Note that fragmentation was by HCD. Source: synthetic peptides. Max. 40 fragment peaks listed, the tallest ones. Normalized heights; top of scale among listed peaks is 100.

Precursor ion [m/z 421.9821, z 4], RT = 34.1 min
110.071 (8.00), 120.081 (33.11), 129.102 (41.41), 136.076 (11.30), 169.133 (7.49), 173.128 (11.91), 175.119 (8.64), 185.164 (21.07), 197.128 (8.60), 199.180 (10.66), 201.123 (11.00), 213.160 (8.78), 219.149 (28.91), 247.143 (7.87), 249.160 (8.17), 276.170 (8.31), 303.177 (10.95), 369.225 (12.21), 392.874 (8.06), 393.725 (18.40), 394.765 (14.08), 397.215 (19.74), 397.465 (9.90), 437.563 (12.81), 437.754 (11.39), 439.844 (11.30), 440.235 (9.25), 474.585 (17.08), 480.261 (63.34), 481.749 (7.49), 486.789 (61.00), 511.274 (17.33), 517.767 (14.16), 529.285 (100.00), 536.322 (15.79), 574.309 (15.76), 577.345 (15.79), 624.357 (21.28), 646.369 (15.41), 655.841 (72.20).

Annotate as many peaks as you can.
y1 +R at 175.119, y2 +Q at 303.177, y3 +H at 440.235, y4 +A at 511.274, y5 +L at 624.357, y6++ +L at 369.225, y7++ +H at 437.754, y8++ +C(cam) at 517.767, y9++ +L at 574.309, y10++ +Y at 655.841, y10+++ at 437.563, y11+++ +K at 480.261, y12+++ +F at 529.285, y12++++ at 397.215, b2 +VF at 247.143, a2 at 219.149, int. FK at 276.170, H immonium at 110.071, F immonium at 120.081, Y immonium at 136.076, y12++++ isotope at 397.465

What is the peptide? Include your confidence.
VFKYLC(cam)HLLAHQR
How sure: 0.99
Lower-ranked matches: -